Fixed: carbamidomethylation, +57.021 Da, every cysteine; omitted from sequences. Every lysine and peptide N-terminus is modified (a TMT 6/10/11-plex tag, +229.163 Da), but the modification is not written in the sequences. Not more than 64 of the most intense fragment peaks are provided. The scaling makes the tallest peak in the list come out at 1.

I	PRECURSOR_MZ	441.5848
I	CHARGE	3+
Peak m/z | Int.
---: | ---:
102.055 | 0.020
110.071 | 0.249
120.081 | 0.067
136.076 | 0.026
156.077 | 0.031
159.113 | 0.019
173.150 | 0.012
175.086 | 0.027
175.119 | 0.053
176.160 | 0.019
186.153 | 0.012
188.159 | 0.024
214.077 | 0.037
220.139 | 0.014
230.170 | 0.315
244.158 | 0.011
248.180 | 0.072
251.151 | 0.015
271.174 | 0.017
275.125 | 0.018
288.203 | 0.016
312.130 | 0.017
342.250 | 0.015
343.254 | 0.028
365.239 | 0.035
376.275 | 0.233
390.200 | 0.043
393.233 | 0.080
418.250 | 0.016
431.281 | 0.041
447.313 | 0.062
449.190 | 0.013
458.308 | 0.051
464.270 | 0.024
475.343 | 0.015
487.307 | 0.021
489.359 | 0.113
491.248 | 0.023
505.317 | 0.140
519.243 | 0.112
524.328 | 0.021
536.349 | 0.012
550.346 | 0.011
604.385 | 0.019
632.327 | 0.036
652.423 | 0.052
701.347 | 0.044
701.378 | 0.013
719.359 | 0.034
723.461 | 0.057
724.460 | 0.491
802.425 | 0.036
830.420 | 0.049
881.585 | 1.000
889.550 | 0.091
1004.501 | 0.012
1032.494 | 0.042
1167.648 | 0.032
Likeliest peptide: CELSVEK
Confidence: 99%
Modified residues: only the fixed ones
Formula: C51[13C]8H101N11[15N]2O18S
Mass error: +0.6 ppm
Bonds covered: 6 of 6
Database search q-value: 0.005
Order not fixed by the main ion series: none
Annotated peaks:
230.170 tag ion
376.275 y1
505.317 y2
519.243 b2
701.347 b4-H2O
390.200 b1
632.327 b3
719.359 b4
491.248 a2
487.307 y2-H2O
102.055 immonium E
604.385 y3
244.158 y2-H2O++

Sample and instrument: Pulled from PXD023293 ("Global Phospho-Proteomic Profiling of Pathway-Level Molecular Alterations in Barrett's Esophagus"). Sample organism: Homo sapiens. Sample conditions: material: esophageal biopsy; multiplexed: Barrett's esophagus, paired adjacent normal and non-Barrett's control biopsies. enzyme=trypsin. The instrument used was Q Exactive HF-X. Charge deconvolution was applied to those fragments whose charge was readable.